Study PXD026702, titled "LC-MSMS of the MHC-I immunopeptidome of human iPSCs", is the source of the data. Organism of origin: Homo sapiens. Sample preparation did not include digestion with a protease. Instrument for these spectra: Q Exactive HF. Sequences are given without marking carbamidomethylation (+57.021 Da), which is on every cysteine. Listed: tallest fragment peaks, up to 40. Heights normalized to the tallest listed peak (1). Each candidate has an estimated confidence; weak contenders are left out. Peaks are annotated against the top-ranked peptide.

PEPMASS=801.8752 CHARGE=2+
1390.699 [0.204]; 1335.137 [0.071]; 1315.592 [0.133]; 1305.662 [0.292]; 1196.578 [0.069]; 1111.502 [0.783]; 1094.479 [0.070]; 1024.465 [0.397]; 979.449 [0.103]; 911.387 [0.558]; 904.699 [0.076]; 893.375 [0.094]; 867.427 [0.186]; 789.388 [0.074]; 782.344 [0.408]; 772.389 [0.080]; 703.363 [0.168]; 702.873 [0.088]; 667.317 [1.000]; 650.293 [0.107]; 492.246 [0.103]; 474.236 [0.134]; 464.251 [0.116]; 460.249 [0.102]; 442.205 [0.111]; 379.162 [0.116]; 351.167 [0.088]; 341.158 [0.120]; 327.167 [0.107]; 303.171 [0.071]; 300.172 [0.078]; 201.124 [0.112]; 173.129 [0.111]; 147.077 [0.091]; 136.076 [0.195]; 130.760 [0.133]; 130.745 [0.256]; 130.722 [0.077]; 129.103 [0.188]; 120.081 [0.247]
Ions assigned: {"341.158": "y3+ +HAN", "442.205": "y4+ +T", "667.317": "y6+ +PQ", "782.344": "y7+ +D", "911.387": "y8+ +E", "1024.465": "y9+ +L", "1111.502": "y10+ +S", "1315.592": "y12+ +GF", "201.124": "b2+ +LS", "492.246": "b5+ +SGF", "650.293": "y6-NH3+", "893.375": "y8-H2O+", "1094.479": "y10-NH3+", "327.167": "b4-H2O+", "474.236": "b5-H2O+", "173.129": "a2+", "464.251": "a5+", "379.162": "SSGF internal", "120.081": "immonium F"}
Putative IDs: {"LSSGFSLEDPQTHAN": "99%"}
Elemental formula: C68H103N19O26 | Calculated monoisotopic mass: 1601.7322 Da | Precursor error: +2.3 ppm | Backbone bonds with an ion: 9 of 14 | Source protein: Heat shock protein HSP 90-alpha (HSP90AA1, P07900) | Location: 672-686 | Taxon: Homo sapiens | Order taken from the database: L1-S2, G4-F5, P10-Q11, H13-N15